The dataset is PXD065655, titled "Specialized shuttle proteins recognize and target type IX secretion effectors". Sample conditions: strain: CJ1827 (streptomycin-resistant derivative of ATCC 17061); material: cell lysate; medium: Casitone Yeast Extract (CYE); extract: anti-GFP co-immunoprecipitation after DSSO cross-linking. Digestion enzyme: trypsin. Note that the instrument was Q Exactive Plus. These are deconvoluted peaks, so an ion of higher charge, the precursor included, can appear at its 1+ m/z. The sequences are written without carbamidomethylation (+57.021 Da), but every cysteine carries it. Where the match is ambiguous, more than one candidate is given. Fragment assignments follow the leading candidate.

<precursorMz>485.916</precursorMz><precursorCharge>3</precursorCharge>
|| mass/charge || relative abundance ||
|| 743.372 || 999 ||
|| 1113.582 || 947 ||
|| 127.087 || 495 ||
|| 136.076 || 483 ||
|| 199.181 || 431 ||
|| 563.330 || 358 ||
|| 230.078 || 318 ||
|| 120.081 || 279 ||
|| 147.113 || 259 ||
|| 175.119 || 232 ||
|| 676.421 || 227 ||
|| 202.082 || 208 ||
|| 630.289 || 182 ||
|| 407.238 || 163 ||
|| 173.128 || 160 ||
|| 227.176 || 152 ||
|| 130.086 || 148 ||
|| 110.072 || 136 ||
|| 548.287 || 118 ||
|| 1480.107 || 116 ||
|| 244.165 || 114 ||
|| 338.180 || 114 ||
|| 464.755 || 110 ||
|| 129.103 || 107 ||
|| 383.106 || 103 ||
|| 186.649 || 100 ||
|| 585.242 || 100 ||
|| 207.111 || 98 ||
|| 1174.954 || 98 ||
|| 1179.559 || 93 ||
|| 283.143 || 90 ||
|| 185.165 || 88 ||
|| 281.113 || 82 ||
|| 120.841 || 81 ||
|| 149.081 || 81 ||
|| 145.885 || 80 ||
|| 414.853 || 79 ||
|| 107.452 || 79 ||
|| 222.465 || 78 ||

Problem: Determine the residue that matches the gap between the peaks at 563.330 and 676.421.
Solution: gap=113.091; residue=leucine or isoleucine (L/I); residue mass=113.084

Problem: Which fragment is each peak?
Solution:
y1+: 175.119
y4+: 563.330
y5+: 676.421
y6++: 407.238
y7++: 464.755
y9+: 1113.582
b2+: 230.078
y9-H2O++: 548.287
a2+: 202.082
Imm-H: 110.072
Imm-F: 120.081

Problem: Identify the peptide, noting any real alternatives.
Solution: NDLGQDHIQFLR
Est. probability: 99%
Also possible: -